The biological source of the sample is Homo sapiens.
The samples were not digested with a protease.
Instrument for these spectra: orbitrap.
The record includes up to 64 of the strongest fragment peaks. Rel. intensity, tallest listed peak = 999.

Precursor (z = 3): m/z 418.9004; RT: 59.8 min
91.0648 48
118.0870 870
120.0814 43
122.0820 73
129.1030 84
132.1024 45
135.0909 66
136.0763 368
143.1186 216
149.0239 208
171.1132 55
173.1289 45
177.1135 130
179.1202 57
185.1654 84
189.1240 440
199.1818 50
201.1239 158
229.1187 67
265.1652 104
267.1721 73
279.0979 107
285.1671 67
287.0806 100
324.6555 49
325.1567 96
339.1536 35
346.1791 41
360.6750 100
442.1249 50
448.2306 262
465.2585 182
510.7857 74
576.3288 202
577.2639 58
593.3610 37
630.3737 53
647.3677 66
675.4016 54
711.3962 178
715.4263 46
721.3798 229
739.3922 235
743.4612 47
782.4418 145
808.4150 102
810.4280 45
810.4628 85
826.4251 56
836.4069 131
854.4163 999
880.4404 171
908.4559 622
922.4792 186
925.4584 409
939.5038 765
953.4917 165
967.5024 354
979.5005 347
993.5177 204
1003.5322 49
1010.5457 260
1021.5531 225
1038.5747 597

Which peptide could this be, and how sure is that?
RQYKYDLVAV
Confidence: 0.99

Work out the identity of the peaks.
854.4163 is b6, 118.0870 is y1, 939.5038 is a7, 189.1240 is y2, 136.0763 is Imm-Y, 967.5024 is b7, 448.2306 is b3, 739.3922 is b5, 721.3798 is b5-H2O, 576.3288 is b4, 711.3962 is a5, 953.4917 is y8-NH3, 836.4069 is b6-H2O, 285.1671 is b2, 826.4251 is a6, 171.1132 is y2-H2O

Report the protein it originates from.
GPI-anchor transamidase component GPAA1 (GPAA1, O43292), residues 326 to 335.

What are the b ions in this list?
b2, b3, b4, b5, b6 and b7.

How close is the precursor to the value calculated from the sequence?
Computed m/z 418.8996, giving +2.0 ppm error.

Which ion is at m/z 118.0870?
The ion at m/z 118.0870 is y1, corresponding to the last residue (V), charge 1+.